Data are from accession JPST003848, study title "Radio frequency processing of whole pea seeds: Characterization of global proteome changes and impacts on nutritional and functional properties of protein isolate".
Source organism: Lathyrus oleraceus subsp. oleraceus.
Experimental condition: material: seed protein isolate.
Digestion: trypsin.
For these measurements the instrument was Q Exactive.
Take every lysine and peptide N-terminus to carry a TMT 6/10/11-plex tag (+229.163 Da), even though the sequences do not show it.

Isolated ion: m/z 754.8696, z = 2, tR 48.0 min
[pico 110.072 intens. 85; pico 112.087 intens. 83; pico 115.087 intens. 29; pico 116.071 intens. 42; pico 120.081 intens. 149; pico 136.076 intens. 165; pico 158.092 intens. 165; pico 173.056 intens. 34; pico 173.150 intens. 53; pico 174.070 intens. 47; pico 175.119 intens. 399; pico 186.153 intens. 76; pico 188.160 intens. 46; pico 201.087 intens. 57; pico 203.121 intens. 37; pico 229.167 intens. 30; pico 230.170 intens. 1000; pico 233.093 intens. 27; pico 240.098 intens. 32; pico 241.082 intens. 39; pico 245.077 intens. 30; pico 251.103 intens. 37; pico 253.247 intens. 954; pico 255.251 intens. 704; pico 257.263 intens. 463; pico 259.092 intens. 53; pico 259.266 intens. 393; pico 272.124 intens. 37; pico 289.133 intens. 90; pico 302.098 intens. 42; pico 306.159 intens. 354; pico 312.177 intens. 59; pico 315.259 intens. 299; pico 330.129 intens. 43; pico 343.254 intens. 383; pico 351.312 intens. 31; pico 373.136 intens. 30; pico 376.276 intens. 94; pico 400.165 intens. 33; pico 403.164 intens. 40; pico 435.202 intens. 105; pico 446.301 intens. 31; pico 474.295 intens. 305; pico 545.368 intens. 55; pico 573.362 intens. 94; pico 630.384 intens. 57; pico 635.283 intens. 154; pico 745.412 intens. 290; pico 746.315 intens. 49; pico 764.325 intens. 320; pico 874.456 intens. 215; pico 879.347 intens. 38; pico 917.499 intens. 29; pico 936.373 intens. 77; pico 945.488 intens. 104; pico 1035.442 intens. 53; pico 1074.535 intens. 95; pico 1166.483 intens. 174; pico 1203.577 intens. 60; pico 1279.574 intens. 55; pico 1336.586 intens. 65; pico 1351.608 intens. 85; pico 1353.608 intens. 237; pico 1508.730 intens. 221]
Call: IMVGDEAEEMR (prob. 0.99)
Modifications: only the fixed ones; Molecular formula: C59[13C]4H106N15[15N]O22S2; Theoretical neutral mass: 1507.7214 Da; Share of listed intensity explained: 59%; Backbone bonds with an ion: 10 of 10; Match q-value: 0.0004; Observed mass: 1507.725 Da; Residues the ladder does not order: none
Fragment annotation:
mz,ion
112.09,imm. R-NH3
158.09,y1-NH3
173.06,int. GD
175.12,y1
201.09,int. EA
230.17,whole tag
241.08,int. EE-H2O
245.08,int. DE
259.09,int. EE
272.12,int. VGD
289.13,y2-NH3
302.10,int. GDE
306.16,y2
315.26,a1
330.13,int. EAE
343.25,b1
373.14,int. GDEA
403.16,int. MVGD
435.20,y3
446.30,a2
474.30,b2
545.37,a3
573.36,b3
630.38,b4
635.28,y5
745.41,b5
746.32,y6-H2O
764.33,y6
874.46,b6
879.35,y7
917.50,a7
936.37,y8
945.49,b7
1035.44,y9
1074.54,b8
1166.48,y10
1203.58,b9
1508.73,parent